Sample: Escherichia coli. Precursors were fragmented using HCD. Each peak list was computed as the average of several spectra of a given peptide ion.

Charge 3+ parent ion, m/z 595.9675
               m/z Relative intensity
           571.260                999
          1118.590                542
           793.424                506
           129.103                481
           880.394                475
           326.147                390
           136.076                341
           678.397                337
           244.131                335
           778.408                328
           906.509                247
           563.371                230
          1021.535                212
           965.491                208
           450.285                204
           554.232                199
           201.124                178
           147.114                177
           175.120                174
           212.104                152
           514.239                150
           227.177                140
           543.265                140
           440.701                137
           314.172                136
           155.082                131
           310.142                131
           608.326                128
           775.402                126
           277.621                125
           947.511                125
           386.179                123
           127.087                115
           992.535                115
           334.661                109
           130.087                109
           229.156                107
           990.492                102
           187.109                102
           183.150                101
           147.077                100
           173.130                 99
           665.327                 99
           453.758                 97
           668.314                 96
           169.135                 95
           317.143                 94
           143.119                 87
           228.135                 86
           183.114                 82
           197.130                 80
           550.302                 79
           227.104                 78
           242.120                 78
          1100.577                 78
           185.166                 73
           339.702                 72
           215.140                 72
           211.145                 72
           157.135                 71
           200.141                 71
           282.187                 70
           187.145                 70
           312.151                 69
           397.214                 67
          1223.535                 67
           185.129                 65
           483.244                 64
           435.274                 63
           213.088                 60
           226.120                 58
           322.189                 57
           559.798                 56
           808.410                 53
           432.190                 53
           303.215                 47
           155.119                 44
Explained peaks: 127.087 = GP-CO internal, 129.103 = y1-H2O, 130.087 = y1-NH3, 147.114 = y1, 155.082 = GP internal, 213.088 = PD internal, 277.621 = b6-NH3++, 282.187 = y4++, 303.215 = y2, 310.142 = PPD internal, 326.147 = b7-NH3++, 334.661 = b7++, 339.702 = y5++, 386.179 = b4, 397.214 = y6++, 432.190 = b9-NH3++, 440.701 = b9++, 450.285 = y3, 453.758 = y7++, 514.239 = b5, 543.265 = a6, 554.232 = b6-NH3, 559.798 = y9++, 563.371 = y4, 571.260 = b6, 608.326 = y10++, 668.314 = b7, 678.397 = y5, 793.424 = y6, 880.394 = b9, 906.509 = y7, 1021.535 = y8, 1100.577 = y9-H2O, 1118.590 = y9, 1223.535 = b12
ID: GGRDQGPPDLDDIFRK [99%]
Modifications: none | Protein match: Modulator of FtsH protease HflK (hflK, P0ABC7) | Position in protein: 32-47 | Residues whose order the peaks leave open: G1-D4